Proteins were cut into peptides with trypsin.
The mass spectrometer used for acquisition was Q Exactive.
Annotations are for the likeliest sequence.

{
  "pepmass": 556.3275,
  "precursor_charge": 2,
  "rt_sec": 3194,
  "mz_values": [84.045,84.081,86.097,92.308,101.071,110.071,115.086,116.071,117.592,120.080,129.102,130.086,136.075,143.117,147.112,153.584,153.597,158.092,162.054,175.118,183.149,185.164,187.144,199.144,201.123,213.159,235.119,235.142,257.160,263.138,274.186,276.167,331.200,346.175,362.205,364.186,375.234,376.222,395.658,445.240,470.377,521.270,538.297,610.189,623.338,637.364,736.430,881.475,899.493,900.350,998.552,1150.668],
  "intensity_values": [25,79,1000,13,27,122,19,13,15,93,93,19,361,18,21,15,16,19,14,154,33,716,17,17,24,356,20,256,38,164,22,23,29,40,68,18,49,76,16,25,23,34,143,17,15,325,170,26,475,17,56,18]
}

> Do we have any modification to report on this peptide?
No, none to report.

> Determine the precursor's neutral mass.
The calculation (m/z − 1.00728) × 2 returns 1110.640 Da.

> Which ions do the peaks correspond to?
- y1, 175.118
- y2, 274.186
- y3, 375.234
- y4, 538.297
- y5, 637.364
- y6, 736.430
- y7, 899.493
- y8, 998.552
- b2, 213.159
- b3, 376.222
- y1-17, 158.092
- y2-17, 257.160
- y4-17, 521.270
- y7-18, 881.475
- a2, 185.164
- internal-VV, 199.144
- internal-TV, 201.123
- internal-VY-28, 235.142
- internal-VY, 263.138
- internal-VYT-18, 346.175
- internal-VYV, 362.205
- internal-VYT, 364.186
- L/I immonium, 86.097
- Y immonium, 136.075

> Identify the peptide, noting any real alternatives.
IVYVVYTVR
Certainty: 99%